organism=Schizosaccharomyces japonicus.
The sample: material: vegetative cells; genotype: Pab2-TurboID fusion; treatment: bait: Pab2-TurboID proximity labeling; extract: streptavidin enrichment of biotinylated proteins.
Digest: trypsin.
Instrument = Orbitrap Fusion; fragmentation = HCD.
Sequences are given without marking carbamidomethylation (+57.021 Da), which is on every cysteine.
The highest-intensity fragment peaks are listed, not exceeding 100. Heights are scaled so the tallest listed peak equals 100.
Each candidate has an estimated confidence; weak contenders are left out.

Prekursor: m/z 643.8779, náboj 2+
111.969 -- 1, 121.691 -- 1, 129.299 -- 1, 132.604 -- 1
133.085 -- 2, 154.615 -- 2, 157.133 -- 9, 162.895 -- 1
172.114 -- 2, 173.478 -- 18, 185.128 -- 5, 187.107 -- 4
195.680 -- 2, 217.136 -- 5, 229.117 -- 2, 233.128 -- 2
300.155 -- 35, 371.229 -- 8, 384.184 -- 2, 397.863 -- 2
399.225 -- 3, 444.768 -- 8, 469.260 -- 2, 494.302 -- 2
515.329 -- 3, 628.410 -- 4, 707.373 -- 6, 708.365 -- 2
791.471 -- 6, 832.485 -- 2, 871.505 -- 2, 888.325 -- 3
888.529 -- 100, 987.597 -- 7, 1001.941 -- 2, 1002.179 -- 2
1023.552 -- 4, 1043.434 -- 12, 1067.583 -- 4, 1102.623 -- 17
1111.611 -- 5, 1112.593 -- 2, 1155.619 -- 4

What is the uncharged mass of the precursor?
That works out to 1285.741 Da: (m/z − 1.00728) × 2.

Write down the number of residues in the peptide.
Length: 11 residues.

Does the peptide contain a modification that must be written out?
Negative.

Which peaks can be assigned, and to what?
157.13 a2; 185.13 b2; 229.12 internal-ID; 300.16 b3; 371.23 a4; 399.23 b4; 444.77 y7++; 494.30 y8++; 515.33 y4; 628.41 y5; 791.47 y6; 871.51 y7-NH3; 888.53 y7; 987.60 y8; 1102.62 y9

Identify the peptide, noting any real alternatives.
1) AIDVPYLQLVR [0.99]

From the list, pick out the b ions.
b2, b3 and b4.

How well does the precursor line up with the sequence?
Expected m/z 643.8770; deviation +1.4 ppm.

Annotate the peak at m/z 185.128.
Identity of m/z 185.128: b2 - the first 2 residues (AI), charge 1+.